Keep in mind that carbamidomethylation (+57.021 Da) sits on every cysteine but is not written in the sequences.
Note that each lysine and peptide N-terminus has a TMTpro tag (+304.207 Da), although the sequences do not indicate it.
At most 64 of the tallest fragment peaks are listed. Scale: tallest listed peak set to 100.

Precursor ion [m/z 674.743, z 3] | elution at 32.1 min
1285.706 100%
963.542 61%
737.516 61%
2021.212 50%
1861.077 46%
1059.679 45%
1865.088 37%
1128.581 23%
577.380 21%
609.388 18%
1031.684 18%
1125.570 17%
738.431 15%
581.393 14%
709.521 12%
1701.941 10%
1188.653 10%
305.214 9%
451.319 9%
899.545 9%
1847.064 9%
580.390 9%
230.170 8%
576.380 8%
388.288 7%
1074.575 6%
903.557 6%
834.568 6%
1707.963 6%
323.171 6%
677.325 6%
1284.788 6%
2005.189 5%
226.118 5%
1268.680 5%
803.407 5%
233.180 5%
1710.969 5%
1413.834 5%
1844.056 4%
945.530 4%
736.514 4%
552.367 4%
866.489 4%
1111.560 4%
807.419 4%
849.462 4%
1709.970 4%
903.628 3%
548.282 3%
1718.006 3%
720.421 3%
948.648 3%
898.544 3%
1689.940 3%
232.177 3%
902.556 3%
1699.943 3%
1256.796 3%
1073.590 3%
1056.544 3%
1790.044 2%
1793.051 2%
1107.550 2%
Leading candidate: KPPQPQEGTK 99%
Chemical formula: C72[13C]21H155N17[15N]6O25; Intensity explained: 55%; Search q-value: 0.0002; From protein: Testis expressed 2 (Tex2, G3V9L1); Residues: 667-676; Taxon: Rattus norvegicus
Peak assignments: 226.118 is internal PQ, 305.214 is intact tag, 323.171 is internal PPQ, 451.319 is y1, 548.282 is internal PPQPQ, 552.367 is y2, 609.388 is y3, 677.325 is internal PPQPQE, 709.521 is a1, 720.421 is y4-H2O, 737.516 is b1, 738.431 is y4, 834.568 is b2, 849.462 is y5-NH3, 866.489 is y5, 903.628 is a3, 945.530 is y6-H2O, 963.542 is y6, 1031.684 is a4, 1059.679 is b4, 1073.590 is y7-H2O, 1074.575 is y7-NH3, 1188.653 is y8, 1256.796 is a6, 1268.680 is y9-NH3, 1284.788 is b6, 1285.706 is y9, 1413.834 is b7

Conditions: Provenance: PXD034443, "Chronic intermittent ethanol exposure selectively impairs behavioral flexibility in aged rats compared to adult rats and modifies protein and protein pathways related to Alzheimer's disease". Organism: Rattus norvegicus. Sample details: material: hippocampus; time: aged (70 weeks old at start); tmt mix: ethanol gavage and water gavage rats; fraction: 10. Protease: trypsin. Note that the instrument was Q Exactive HF.